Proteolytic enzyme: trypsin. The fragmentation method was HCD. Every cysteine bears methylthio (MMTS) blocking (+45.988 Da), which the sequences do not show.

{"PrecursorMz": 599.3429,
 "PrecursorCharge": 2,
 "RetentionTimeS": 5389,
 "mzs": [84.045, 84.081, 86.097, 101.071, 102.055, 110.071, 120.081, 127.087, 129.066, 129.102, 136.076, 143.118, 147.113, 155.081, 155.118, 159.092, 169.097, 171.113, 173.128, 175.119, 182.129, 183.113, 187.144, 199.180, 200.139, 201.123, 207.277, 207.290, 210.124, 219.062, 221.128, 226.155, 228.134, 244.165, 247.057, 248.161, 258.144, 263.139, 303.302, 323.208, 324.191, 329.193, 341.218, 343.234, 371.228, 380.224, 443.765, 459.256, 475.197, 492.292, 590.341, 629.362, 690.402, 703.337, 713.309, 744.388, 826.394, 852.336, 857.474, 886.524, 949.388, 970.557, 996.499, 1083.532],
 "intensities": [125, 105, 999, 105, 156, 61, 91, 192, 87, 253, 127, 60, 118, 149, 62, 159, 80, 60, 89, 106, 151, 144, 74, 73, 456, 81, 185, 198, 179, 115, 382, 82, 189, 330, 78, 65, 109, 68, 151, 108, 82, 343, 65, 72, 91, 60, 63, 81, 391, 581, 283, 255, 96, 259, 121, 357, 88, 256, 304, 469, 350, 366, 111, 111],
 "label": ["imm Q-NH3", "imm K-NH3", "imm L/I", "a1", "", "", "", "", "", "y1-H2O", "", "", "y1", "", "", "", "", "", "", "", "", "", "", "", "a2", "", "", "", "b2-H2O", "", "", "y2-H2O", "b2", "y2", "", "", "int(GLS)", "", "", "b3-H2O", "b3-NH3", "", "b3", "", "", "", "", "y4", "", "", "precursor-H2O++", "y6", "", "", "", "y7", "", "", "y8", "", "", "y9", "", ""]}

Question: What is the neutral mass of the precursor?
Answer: 1196.671 Da [(m/z − 1.00728) × 2].

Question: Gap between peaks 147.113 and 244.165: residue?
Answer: The two peaks differ by 97.052; this matches proline (P), residue mass 97.053.

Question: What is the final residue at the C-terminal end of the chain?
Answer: Lysine, written K.

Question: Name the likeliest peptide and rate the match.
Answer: QVIIDGLSQPK [0.99]